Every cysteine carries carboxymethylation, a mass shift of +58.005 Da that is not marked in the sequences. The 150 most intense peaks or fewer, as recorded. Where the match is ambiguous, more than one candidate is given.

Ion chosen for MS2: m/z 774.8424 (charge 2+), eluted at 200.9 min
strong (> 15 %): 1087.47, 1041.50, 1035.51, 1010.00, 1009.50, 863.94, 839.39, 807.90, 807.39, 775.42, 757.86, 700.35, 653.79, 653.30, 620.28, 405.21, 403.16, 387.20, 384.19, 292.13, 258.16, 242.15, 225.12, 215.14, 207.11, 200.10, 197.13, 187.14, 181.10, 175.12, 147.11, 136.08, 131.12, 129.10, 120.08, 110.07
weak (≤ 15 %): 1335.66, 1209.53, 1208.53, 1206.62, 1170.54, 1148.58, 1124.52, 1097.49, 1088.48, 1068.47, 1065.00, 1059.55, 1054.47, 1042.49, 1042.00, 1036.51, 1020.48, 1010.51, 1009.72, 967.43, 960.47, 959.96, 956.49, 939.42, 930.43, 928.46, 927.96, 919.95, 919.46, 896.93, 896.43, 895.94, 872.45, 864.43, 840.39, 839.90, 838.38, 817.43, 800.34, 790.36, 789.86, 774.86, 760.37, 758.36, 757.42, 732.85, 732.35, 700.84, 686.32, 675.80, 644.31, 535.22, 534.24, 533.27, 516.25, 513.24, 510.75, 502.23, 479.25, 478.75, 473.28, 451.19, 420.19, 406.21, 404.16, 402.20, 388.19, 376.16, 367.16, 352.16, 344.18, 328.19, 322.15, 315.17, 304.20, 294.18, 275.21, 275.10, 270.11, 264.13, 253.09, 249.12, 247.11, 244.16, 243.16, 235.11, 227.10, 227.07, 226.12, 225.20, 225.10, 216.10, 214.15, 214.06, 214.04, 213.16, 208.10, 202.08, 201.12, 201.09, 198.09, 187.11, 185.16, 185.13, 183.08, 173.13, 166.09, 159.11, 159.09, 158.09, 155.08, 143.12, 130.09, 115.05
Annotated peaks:
| m/z | ion |
|---|---|
| 110.07 | H immonium |
| 115.05 | b2 |
| 120.08 | F immonium |
| 136.08 | Y immonium |
| 216.10 | a3 |
| 376.16 | y3 |
| 420.19 | b5-H2O |
| 620.28 | y5 |
| 653.30 | y12++ |
| 653.79 | y12++ iso1 |
| 838.38 | y7 |
| 939.42 | y8 |
| 1054.47 | y9 |
| 1208.53 | y11 |
| 1209.53 | y11 iso1 |
Best hit: GGEPPGDTFAPFHGY (more likely than not)
Neutral mass: 1547.670 Da

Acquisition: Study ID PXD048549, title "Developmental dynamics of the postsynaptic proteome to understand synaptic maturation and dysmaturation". The study covers Callithrix jacchus and Mus musculus. The study tracks how the protein composition of the postsynaptic density changes during brain development in mice (2 to 12 weeks) and common marmosets (0 to 24 months) using label-free proteomics of purified postsynaptic density fractions. This dataset holds a single marmoset brain run, so it supports no within-dataset comparison. The sample: health: normal; time: adult; extract: postsynaptic density fraction. Proteolysis was carried out with trypsin. MS/MS on Q Exactive HF-X, fragmentation by HCD.